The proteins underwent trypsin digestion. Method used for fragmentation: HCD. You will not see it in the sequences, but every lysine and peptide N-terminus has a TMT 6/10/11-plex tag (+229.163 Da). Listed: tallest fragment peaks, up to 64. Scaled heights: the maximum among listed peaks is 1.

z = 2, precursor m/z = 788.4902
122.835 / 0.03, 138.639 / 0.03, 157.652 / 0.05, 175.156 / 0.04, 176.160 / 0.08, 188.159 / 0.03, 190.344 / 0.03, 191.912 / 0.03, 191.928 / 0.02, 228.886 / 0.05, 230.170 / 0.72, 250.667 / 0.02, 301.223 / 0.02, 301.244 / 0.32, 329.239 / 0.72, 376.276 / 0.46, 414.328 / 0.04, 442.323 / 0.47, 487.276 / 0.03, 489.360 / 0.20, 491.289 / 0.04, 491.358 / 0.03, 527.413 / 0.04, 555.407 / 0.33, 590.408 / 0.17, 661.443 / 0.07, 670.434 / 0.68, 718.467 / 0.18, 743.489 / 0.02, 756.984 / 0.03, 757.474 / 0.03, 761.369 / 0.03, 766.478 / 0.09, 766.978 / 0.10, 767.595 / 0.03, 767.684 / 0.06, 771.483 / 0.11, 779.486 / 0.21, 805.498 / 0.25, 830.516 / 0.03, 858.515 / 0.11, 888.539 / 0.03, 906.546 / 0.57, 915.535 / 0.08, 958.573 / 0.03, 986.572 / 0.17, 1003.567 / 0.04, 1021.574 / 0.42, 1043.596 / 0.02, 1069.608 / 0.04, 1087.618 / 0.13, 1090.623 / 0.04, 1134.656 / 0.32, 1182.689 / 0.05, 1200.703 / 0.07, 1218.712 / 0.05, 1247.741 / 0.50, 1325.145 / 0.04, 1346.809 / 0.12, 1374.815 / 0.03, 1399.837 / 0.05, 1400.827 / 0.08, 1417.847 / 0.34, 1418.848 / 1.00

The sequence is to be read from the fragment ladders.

Precursor neutral mass is 1574.966 Da (m/z 788.4902, charge state 2+).

y series, reading in from the C-terminus, initial value water plus a proton (19.018):
y1 376.276: +357.258 = K(+229.16)
y2 489.360: +113.084 = L/I
y3 590.408: +101.048 = T
y4 661.443: +71.035 = A
y5 718.467: +57.024 = G
y6 805.498: +87.031 = S
y7 906.546: +101.048 = T
y8 1021.574: +115.028 = D
y9 1134.656: +113.082 = L/I
y10 1247.741: +113.085 = L/I
Taking the last y ion from MH+ leaves 328.23 = V with the terminal +229.16

Reading the b ions from the N-terminus, with a proton (1.007) as the start:
b1 329.239: +328.232 = V with the terminal +229.16
b2 442.323: +113.084 = L/I
b3 555.407: +113.084 = L/I
b4 670.434: +115.027 = D
b5 771.483: +101.049 = T
b6 858.515: +87.032 = S
b7 915.535: +57.020 = G
b8 986.572: +71.037 = A
b9 1087.618: +101.046 = T
b10 1200.703: +113.085 = L/I
Step from the final b ion to the whole peptide (MH+ - H2O): 357.26 = K(+229.16)

Result: VLLDTSGATLK, 1574.965 Da (calculated). These steps cannot tell L from I.

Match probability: 99%
Fragment annotation:
- 376.276: y1 +K
- 489.360: y2 +L
- 590.408: y3 +T
- 661.443: y4 +A
- 718.467: y5 +G
- 805.498: y6 +S
- 906.546: y7 +T
- 1021.574: y8 +D
- 1134.656: y9 +L
- 1247.741: y10 +L
- 329.239: b1 +V
- 442.323: b2 +L
- 555.407: b3 +L
- 670.434: b4 +D
- 771.483: b5 +T
- 858.515: b6 +S
- 915.535: b7 +G
- 986.572: b8 +A
- 1087.618: b9 +T
- 1200.703: b10 +L
- 888.539: y7-H2O
- 1003.567: y8-H2O
- 1069.608: b9-H2O
- 1182.689: b10-H2O
- 301.244: a1
- 414.328: a2
- 527.413: a3
- 743.489: a5
- 830.516: a6
- 958.573: a8
- 779.486: prec-H2O^2
- 230.170: whole tag